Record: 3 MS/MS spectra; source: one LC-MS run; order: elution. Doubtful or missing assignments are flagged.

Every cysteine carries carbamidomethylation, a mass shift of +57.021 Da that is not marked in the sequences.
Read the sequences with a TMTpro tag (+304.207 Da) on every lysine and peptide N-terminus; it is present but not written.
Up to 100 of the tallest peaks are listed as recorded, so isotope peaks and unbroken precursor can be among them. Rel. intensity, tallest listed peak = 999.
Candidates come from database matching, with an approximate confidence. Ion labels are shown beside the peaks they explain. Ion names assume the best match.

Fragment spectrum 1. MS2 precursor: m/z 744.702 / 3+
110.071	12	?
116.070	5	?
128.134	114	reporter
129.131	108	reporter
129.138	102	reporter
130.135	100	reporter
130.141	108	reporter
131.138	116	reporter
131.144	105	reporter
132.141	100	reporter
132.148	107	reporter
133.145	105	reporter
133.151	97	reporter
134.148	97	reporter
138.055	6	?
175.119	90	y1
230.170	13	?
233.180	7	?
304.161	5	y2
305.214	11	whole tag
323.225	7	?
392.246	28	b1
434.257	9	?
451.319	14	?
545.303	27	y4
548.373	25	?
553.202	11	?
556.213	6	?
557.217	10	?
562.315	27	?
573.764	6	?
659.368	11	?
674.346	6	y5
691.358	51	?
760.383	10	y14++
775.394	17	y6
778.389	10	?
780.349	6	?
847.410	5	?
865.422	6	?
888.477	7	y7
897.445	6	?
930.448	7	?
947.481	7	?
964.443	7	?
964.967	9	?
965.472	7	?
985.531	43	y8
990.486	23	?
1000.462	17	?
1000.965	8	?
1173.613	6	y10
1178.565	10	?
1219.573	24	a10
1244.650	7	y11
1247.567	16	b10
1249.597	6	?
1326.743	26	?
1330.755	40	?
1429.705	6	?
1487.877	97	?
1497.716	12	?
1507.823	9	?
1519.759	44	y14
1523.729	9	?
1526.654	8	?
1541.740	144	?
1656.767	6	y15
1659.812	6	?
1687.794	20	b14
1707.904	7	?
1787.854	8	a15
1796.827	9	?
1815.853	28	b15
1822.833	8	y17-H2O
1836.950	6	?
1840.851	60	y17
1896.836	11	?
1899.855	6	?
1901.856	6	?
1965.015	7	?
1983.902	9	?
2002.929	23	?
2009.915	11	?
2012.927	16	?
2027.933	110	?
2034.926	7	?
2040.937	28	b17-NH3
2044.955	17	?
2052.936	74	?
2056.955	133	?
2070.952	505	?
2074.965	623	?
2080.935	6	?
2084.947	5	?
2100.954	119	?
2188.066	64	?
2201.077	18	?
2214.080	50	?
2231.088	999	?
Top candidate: SPSDSSTASTPITEQIER, carrying a sodium ion in place of a proton (+21.982 Da) at an undetermined site (0.40); none of these (0.60)

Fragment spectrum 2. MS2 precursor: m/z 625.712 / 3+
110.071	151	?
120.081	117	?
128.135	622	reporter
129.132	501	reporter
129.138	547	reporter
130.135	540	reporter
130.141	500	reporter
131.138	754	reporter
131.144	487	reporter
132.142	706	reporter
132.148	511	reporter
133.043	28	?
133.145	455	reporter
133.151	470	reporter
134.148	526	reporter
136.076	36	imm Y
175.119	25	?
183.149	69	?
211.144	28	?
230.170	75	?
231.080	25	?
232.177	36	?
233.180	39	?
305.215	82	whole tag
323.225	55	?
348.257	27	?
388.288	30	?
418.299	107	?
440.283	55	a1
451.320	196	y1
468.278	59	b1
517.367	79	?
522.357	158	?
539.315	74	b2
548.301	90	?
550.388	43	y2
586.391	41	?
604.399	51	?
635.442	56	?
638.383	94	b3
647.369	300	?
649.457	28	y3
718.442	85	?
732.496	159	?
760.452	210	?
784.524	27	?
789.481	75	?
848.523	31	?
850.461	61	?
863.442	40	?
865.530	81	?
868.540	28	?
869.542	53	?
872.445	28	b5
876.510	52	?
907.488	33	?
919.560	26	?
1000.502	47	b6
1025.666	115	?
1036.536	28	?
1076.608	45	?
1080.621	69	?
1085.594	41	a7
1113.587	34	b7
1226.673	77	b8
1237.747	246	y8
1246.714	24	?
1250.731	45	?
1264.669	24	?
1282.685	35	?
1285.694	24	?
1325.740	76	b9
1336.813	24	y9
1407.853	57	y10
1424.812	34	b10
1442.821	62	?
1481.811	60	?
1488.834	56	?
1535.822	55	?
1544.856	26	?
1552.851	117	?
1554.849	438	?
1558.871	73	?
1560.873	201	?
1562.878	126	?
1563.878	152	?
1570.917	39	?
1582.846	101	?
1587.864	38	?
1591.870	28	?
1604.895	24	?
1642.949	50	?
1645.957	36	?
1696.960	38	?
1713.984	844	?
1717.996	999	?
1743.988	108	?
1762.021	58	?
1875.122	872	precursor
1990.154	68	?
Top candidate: YAVPDQILVVK with a sodium ion in place of a proton (+21.982 Da) (unlocalised) (0.40); none of these (0.60)

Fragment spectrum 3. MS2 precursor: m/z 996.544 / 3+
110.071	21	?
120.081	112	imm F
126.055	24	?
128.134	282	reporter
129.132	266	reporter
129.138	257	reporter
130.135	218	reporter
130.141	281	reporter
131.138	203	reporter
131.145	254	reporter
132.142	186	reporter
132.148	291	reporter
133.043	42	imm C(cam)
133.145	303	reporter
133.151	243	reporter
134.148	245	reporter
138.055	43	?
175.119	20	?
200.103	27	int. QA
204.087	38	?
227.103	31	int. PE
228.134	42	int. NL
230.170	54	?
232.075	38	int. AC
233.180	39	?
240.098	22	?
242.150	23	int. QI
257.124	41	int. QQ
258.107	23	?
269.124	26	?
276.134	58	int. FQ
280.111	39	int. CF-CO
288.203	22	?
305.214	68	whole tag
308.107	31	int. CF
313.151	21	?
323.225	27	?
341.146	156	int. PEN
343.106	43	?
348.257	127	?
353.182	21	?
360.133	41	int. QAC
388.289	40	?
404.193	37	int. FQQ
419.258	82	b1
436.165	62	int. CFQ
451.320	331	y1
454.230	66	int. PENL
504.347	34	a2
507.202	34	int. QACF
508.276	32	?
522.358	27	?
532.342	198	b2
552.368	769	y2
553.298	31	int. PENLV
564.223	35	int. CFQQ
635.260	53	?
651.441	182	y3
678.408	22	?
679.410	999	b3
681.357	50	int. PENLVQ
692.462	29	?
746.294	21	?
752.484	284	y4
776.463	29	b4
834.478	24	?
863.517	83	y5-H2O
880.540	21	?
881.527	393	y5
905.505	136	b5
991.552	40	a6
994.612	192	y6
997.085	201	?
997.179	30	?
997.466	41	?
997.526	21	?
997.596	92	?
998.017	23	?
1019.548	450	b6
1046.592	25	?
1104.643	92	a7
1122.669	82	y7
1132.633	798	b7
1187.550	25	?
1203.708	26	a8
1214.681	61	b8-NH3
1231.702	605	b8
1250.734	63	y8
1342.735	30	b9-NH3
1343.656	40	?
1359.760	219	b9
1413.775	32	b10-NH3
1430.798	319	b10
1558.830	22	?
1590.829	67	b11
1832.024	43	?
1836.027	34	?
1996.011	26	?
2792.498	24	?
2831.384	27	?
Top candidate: NLFPENLVQACFQQIQ[Deamidated]TVTK (0.98)
Modifications: deamidation on Q16

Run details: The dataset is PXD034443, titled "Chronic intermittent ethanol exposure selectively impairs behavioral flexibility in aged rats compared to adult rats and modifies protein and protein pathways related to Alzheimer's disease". Sample species: Rattus norvegicus. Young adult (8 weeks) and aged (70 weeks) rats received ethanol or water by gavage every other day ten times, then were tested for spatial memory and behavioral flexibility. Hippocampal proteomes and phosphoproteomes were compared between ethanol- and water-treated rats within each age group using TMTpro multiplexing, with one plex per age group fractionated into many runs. The sample: material: hippocampus; time: aged (70 weeks old at start); tmt mix: ethanol gavage and water gavage rats; fraction: 10. Digested with trypsin. Instrument for these spectra: Q Exactive HF.